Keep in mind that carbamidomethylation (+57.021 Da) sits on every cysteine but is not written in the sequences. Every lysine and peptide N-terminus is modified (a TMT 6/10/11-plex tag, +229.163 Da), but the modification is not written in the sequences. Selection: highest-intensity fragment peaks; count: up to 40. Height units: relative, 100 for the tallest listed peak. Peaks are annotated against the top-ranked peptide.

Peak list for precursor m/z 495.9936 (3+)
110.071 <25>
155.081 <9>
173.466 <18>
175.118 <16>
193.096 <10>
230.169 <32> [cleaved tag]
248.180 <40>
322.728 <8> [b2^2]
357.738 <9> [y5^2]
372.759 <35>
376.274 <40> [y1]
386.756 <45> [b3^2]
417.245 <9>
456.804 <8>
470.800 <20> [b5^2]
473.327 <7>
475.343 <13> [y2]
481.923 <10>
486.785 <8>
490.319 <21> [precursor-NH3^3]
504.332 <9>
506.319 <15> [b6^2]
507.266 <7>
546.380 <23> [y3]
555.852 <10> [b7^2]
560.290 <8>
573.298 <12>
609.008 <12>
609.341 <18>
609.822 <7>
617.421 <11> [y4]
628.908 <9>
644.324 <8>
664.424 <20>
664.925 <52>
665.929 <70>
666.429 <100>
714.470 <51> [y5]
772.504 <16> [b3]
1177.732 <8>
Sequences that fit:
1. KGQPAAVK - 99%
Modifications: only the fixed ones; Elemental formula: C59[13C]12H123N14[15N]3O16; Precursor error: -3.9 ppm; Cleavages seen: 6 of 7; Protein: Eukaryotic translation initiation factor 2A (CTHT_0017410, G0S2J1); Position in protein: 195-202; Taxon: Chaetomium thermophilum

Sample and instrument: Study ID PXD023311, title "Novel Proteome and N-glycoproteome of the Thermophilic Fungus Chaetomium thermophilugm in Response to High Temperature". Biological source: Thermochaetoides thermophila. The sample: strain: CGMCC 3.17990; material: mycelium; medium: CCM medium; time: 3 days growth; temperature: 30, 50 and 55 °C mixed in one TMT set; fraction: 6. Enzymatic digestion was performed using trypsin. The spectra come from Q Exactive Plus, and fragmentation was by HCD.